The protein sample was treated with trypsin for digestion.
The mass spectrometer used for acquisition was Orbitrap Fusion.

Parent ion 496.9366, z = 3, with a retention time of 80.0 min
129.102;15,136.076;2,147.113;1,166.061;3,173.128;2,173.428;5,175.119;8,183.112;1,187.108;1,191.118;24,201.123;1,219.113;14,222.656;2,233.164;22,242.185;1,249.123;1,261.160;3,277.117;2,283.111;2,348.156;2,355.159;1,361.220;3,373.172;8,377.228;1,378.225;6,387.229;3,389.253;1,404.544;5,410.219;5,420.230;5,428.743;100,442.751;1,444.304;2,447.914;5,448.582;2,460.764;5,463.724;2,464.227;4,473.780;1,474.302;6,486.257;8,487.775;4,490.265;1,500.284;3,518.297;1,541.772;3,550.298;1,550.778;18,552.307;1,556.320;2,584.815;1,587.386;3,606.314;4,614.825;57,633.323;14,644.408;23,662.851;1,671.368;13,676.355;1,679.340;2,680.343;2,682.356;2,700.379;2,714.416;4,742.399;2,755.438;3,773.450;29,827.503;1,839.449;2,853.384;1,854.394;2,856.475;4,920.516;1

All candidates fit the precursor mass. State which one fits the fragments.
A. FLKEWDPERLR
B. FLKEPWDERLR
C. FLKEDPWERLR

FLKEDPWERLR, labeled C. Match counts for b and y ions: 10 for A, 10 for B and 13 for C.

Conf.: confident
Explained peaks:
175.119	y1
222.656	y3 2+
233.164	a2
242.185	internal LK
261.160	b2
355.159	internal KED-H2O
373.172	internal KED
389.253	b3
410.219	y9 3+
420.230	y6-NH3 2+
428.743	y6 2+
444.304	y3
447.914	y10 3+
486.257	y7 2+
500.284	b4-H2O
518.297	b4
541.772	y8-H2O 2+
550.778	y8 2+
556.320	y4-NH3
606.314	y9-NH3 2+
614.825	y9 2+
633.323	b5
662.851	y10-NH3 2+
671.368	y10 2+
742.399	y5-NH3
839.449	y6-NH3
856.475	y6